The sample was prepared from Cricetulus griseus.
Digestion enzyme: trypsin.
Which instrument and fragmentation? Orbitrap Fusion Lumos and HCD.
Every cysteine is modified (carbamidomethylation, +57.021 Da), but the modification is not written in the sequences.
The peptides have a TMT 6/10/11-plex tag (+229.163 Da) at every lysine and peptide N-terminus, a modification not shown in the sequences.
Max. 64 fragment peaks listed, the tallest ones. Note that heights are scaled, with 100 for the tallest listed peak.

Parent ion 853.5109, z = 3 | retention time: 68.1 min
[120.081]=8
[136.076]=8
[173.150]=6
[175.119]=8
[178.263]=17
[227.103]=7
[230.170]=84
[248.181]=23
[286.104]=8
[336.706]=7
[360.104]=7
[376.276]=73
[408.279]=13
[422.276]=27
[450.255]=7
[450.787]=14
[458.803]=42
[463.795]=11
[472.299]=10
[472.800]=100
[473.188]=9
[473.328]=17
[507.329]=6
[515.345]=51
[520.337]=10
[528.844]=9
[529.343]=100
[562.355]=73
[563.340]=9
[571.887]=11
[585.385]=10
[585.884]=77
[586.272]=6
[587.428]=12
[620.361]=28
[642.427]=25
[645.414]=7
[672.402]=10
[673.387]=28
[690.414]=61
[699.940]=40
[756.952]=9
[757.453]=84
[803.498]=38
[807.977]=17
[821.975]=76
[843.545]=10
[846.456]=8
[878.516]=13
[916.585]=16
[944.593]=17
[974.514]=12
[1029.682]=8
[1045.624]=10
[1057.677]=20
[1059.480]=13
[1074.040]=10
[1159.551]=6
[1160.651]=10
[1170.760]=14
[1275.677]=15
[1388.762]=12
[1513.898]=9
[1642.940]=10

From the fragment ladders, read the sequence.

For precursor m/z 853.5109 and charge 3+: neutral mass 2557.511 Da.

From the C-terminus, the y series, with water plus one proton (19.018) as its origin:
y1 376.276: +357.258 = K(+229.16)
y2 562.355: +186.079 = W
y3 690.414: +128.059 = Q
y4 803.498: +113.084 = L/I
y5 916.585: +113.087 = L/I
y6 1045.624: +129.039 = E
y7 1160.651: +115.027 = D
y8 1275.677: +115.026 = D
y9 1388.762: +113.085 = L/I
End of the y ladder to MH+: 1169.76 = a gap, not read here

From the N-terminus, the b series, with one proton (1.007) as its origin:
b1 587.428: +586.421 = K(+229.16) with the terminal +229.16
b3 843.545: +256.117 = perhaps Q + Q
b4 944.593: +101.048 = T
b5 1057.677: +113.084 = L/I
b6 1170.760: +113.083 = L/I
b? 1513.898: +343.138 = a gap, not read here
b? 1642.940: +129.042 = E

Sequence with mass gaps: K<256.117>TLLLDDELLQWK. Any L could be I.

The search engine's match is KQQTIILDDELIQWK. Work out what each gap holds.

256.117: QQ, 256.117 by calculation
The whole peptide comes to 2557.509 Da, against 2557.511 measured.

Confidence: 99%
Assignments:
ion	m/z
b5(2+)	529.343
b4(2+)	472.800
b9(2+)	757.453
whole tag	230.170
b6(2+)	585.884
b10(2+)	821.975
y1	376.276
y2	562.355
y3	690.414
b8(2+)	699.940
y4	803.498
y3-NH3	673.387
b3(2+)	422.276
b7(2+)	642.427
b5	1057.677
b4	944.593
y5	916.585
y8	1275.677
b6	1170.760
b11(2+)	878.516
b1	587.428
y9	1388.762
b4-H2O(2+)	463.795
y7	1160.651
b3	843.545
y3-H2O	672.402
y6	1045.624
b10	1642.940
b5-H2O(2+)	520.337
b9	1513.898
internal LDDE	473.188
a5	1029.682
internal DDE	360.104